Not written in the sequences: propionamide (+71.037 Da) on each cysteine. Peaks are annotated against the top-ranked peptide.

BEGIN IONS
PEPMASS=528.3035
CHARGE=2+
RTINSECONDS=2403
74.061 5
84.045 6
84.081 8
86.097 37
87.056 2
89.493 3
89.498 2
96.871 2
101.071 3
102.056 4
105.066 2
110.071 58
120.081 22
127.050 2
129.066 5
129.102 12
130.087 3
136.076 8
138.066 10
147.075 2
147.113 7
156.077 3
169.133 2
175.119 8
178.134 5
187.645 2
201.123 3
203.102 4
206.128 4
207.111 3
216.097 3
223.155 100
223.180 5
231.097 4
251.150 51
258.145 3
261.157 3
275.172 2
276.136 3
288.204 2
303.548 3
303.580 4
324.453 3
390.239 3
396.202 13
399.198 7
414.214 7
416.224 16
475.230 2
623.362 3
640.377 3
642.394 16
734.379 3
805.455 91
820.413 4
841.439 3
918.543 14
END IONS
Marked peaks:
- 175.119: y1+
- 416.224: y4+
- 642.394: y6+
- 805.455: y7+
- 918.543: y8+
- 251.150: b2+
- 414.214: b3+
- 640.377: b5+
- 399.198: y4-NH3+
- 396.202: b3-H2O+
- 223.155: a2+
- 390.239: internal IYL
- 86.097: imm L/I
- 110.071: imm H
- 136.076: imm Y
Best hit: HIYLLPSGR
Reliability: 0.99
Mods: none
Theoretical neutral mass: 1054.5924 Da
Mass error: +0.1 ppm
Bond coverage: 5 of 8
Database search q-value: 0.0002
From protein: Aspartate aminotransferase, cytoplasmic (GOT1, P33097)
Organism: Bos taurus
Measured neutral mass: 1054.592 Da
Order not shown by the fragments: P6-G8

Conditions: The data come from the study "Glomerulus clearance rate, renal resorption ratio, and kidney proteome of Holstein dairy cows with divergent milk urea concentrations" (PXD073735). The sample material stems from Bos taurus. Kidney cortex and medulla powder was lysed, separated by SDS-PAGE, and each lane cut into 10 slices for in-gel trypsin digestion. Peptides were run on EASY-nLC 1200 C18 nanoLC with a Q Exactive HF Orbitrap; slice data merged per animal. Sample details: strain: German Holstein; material: kidney cortex and medulla; medium: total mixed ration, 15% crude protein. The digesting enzyme was trypsin. Mass spectrometer: Q Exactive HF.